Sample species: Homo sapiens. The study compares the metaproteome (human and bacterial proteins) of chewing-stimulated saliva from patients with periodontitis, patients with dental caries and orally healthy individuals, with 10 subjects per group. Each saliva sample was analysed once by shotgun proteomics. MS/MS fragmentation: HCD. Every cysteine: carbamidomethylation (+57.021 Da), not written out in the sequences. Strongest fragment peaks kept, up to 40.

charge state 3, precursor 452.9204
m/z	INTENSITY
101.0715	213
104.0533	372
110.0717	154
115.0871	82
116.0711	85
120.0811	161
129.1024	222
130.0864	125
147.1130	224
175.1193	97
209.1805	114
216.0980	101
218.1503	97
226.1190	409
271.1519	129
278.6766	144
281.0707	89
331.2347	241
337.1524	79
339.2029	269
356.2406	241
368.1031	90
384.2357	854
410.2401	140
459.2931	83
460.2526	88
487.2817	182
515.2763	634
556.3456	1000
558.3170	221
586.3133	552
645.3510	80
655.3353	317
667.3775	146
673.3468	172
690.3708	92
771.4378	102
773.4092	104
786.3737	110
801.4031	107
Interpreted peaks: [(147.1130, "y(1) +K"), (218.1503, "y(2) +A"), (331.2347, "y(3) +L"), (459.2931, "y(4) +Q"), (556.3456, "y(5) +P"), (278.6766, "y(5)^2"), (771.4378, "y(7) +SQ"), (271.1519, "b(2) +RN"), (384.2357, "b(3) +L"), (515.2763, "b(4) +M"), (586.3133, "b(5) +A"), (673.3468, "b(6) +S"), (801.4031, "b(7) +Q"), (129.1024, "y(1)-18"), (130.0864, "y(1)-17"), (667.3775, "y(6)-17"), (655.3353, "b(6)-18"), (356.2406, "a(3)"), (487.2817, "a(4)"), (558.3170, "a(5)"), (645.3510, "a(6)"), (773.4092, "a(7)"), (216.0980, "int SQ"), (226.1190, "int QP"), (339.2029, "int PQL"), (410.2401, "int PQLA"), (101.0715, "Imm-Q"), (104.0533, "Imm-M")]
Peptide call: RNLMASQPQLAK 99%
Calculated monoisotopic mass: 1355.7344 Da | Precursor error: +3.7 ppm | Intensity explained: 86% | Backbone bonds with an ion: 10 of 11 | Protein: Plakophilin-1 (PKP1, Q13835) | Location: 666-677 | Protein's organism: Homo sapiens | Neutral mass: 1355.739 Da | Order not fixed by the main ion series: R1-N2